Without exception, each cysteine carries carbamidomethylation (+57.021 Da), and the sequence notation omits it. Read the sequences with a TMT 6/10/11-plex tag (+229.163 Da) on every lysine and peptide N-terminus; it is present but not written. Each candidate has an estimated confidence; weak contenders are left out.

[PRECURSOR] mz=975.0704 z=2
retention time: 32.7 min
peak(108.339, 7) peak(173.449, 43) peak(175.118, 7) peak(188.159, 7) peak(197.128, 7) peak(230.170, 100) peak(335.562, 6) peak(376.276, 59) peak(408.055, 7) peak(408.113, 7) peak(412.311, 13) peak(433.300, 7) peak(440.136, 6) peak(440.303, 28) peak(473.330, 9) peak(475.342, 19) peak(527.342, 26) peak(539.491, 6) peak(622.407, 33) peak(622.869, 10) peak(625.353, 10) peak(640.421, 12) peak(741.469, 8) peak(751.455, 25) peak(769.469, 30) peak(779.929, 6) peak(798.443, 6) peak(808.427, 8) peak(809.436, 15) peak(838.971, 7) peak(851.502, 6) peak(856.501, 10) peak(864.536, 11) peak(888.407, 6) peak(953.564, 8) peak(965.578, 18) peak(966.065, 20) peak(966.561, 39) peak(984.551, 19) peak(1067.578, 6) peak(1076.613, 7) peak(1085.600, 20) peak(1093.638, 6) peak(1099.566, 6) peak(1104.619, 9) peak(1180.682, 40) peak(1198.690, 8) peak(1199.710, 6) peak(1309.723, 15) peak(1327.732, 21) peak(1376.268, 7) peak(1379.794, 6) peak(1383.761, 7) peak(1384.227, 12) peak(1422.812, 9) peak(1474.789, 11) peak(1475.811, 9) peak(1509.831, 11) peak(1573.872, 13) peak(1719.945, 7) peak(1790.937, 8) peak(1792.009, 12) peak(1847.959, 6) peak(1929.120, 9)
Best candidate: PLSLESQTIEFVK
Conf.: 99%
Mods: only the fixed ones
Molecular formula: C84[13C]8H151N17[15N]2O26
Precursor error: -1.2 ppm
Matched intensity: 67%
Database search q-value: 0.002
Neutral mass: 1948.126 Da
Order not shown by the fragments: P1-L2
Fragment annotation:
230.17	cleaved tag
376.28	y1
412.31	a2
440.30	b2
475.34	y2
527.34	b3
622.41	y3
640.42	b4
741.47	a5
751.46	y4
769.47	b5
856.50	b6
864.54	y5
965.58	y6
966.07	prec-H2O 2+
966.56	prec-NH3 2+
984.55	b7
1067.58	b8-H2O
1076.61	y7-NH3
1085.60	b8
1093.64	y7
1180.68	y8
1198.69	b9
1309.72	y9
1327.73	b10
1422.81	y10
1474.79	b11
1509.83	y11
1573.87	b12

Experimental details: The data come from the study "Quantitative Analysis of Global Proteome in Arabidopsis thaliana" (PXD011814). The material is from Arabidopsis thaliana. The proteins were cleaved with trypsin. Measured on Q Exactive (HCD).